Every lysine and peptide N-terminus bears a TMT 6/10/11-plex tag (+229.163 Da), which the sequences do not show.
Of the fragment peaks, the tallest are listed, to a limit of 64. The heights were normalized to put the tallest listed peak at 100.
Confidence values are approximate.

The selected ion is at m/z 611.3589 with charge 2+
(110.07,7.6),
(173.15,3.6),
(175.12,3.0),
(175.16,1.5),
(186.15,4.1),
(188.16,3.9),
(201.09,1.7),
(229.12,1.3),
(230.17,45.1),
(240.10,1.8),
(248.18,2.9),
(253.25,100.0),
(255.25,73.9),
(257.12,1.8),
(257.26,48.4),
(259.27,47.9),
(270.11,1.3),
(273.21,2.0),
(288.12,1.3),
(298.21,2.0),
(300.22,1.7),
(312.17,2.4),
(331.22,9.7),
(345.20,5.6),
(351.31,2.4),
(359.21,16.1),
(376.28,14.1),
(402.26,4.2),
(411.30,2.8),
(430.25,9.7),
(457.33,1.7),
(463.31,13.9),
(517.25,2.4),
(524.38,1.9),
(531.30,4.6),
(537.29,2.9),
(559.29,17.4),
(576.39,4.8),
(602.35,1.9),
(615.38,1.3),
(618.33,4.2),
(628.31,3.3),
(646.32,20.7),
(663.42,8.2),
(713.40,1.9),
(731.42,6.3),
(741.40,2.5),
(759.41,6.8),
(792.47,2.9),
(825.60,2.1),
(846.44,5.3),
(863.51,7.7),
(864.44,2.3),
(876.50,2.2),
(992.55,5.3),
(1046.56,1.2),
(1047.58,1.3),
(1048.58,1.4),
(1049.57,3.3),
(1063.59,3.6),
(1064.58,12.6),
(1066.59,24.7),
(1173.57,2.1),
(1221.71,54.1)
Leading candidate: EAESISK
Assignment confidence: 99%
Calculated monoisotopic mass: 1220.7018 Da | Cleavages seen: 6 of 6 | Measured neutral mass: 1220.703 Da | Residues whose order the peaks leave open: none
Fragment annotation: 230.17: tag ion, 270.11: internal AES-H2O, 288.12: internal AES, 331.22: a_1, 359.21: b_1, 376.28: y_1, 402.26: a_2, 430.25: b_2, 463.31: y_2, 531.30: a_3, 559.29: b_3, 576.39: y_3, 602.35: prec-H2O++, 618.33: a_4, 628.31: b_4-H2O, 646.32: b_4, 663.42: y_4, 731.42: a_5, 741.40: b_5-H2O, 759.41: b_5, 792.47: y_5, 846.44: b_6, 863.51: y_6, 1221.71: prec

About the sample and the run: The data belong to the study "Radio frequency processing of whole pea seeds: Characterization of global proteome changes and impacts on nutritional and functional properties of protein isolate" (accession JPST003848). Taxon: Lathyrus oleraceus subsp. oleraceus. Sample details: material: seed protein isolate. The protein sample was treated with trypsin for digestion. The data come from Q Exactive.